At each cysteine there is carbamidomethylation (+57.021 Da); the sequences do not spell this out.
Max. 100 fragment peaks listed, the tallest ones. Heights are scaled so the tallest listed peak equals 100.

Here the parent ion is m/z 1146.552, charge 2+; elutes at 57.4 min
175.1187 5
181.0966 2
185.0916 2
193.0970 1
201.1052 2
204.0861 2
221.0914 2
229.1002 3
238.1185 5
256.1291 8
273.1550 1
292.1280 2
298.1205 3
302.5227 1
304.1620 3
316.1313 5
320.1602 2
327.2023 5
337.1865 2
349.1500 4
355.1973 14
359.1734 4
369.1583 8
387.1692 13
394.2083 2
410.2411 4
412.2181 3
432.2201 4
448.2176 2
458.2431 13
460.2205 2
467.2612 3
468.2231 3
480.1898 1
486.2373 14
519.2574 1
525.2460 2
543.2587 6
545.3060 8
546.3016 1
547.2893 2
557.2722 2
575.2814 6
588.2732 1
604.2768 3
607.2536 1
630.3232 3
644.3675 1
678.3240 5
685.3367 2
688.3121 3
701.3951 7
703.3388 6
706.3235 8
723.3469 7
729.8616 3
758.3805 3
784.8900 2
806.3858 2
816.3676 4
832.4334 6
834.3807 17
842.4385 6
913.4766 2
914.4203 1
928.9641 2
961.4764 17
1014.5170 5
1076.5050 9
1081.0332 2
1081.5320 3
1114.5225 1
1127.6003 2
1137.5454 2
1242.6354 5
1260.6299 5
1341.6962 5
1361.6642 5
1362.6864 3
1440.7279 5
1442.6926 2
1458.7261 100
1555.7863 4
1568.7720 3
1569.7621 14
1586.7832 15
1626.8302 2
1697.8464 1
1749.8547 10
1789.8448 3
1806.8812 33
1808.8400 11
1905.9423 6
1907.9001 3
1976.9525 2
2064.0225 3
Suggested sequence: MPSAVGYQPTLADEMGVLQER
Conf.: 0.99
PTMs: none
Calculated monoisotopic mass: 2291.0926 Da
Bond coverage: 19 of 20
Protein's organism: Frankia alni
Stretches of unproven order: L11-A12
What each peak is:
ion	m/z
y_1+	175.12
y_2+	304.16
y_3+	432.22
y_4+	545.31
y_5+	644.37
y_6+	701.40
y_7+	832.43
y_8+	961.48
y_9+	1076.51
y_11+	1260.63
y_12+	1361.66
y_13+	1458.73
y_13++	729.86
y_14+	1586.78
y_15+	1749.85
y_16+	1806.88
y_17+	1905.94
y_18+	1976.95
y_19+	2064.02
y_20++	1081.03
b_2+	229.10
b_3+	316.13
b_4+	387.17
b_5+	486.24
b_6+	543.26
b_7+	706.32
b_8+	834.38
y_13-H2O+	1440.73
y_14-H2O+	1568.77
y_14-NH3+	1569.76
y_14-H2O++	784.89
y_16-NH3+	1789.84
b_3-H2O+	298.12
b_4-H2O+	369.16
b_5-H2O+	468.22
b_6-H2O+	525.25
b_7-H2O+	688.31
b_8-H2O+	816.37
a_2+	201.11
a_4+	359.17
a_5+	458.24
a_7+	678.32
a_8+	806.39
precursor-H2O++	1137.55
internal-PS	185.09
internal-GY-CO	193.10
internal-GY	221.09
internal-PSA-H2O	238.12
internal-PSA	256.13
internal-YQ	292.13
internal-VGY	320.16
internal-GYQ	349.15
internal-PSAV	355.20
internal-PSAVG	412.22
internal-VGYQ	448.22
internal-PSAVGY	575.28
y_20++ iso1	1081.53

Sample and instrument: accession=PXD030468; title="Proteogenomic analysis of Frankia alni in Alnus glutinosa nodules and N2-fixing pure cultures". The biological source of the sample is Frankia alni. Experimental condition: strain: ACN14a. Digestion protease: trypsin. Which instrument? Q Exactive HF.